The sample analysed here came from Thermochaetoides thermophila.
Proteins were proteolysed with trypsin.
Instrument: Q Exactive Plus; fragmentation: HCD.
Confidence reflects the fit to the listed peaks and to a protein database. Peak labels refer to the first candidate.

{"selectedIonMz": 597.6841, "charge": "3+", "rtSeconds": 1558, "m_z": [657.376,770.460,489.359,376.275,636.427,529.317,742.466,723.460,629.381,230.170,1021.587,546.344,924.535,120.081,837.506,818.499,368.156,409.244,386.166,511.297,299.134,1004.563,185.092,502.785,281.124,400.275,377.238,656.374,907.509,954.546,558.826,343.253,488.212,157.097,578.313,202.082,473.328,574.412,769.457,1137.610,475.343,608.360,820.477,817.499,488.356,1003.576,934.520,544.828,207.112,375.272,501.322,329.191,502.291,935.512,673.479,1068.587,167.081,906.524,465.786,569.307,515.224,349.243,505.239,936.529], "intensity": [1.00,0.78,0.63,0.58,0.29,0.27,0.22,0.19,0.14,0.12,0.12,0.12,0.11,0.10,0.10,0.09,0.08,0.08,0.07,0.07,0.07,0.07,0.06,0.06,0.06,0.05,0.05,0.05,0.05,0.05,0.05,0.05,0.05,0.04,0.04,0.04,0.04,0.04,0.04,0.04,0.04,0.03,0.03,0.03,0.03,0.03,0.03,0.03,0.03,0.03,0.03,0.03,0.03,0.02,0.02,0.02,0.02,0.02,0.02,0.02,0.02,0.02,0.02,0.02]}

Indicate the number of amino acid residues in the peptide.
Peptide length = 12 residues.

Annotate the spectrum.
120.081: F immonium
157.097: internal PS-CO
167.081: internal PS-H2O
185.092: internal PS
202.082: internal SN
230.170: tag ion
281.124: internal PSN-H2O
299.134: internal PSN
343.253: b1
376.275: y1
386.166: internal PSNS
400.275: b2
489.359: y2
501.322: a3
502.291: y7-H2O++
502.785: y7-NH3++
511.297: y7++
529.317: b3
629.381: a4
636.427: y3
657.376: b4
723.460: y4
742.466: a5
770.460: b5
820.477: y5-NH3
837.506: y5
906.524: y6-H2O
907.509: y6-NH3
924.535: y6
936.529: b7-H2O
954.546: b7
1003.576: y7-H2O
1004.563: y7-NH3
1021.587: y7
1068.587: b8
1137.610: b9-H2O

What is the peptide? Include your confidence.
(tmt)-LGEQLPSNSFIK(tmt)
Confidence in the match: 99%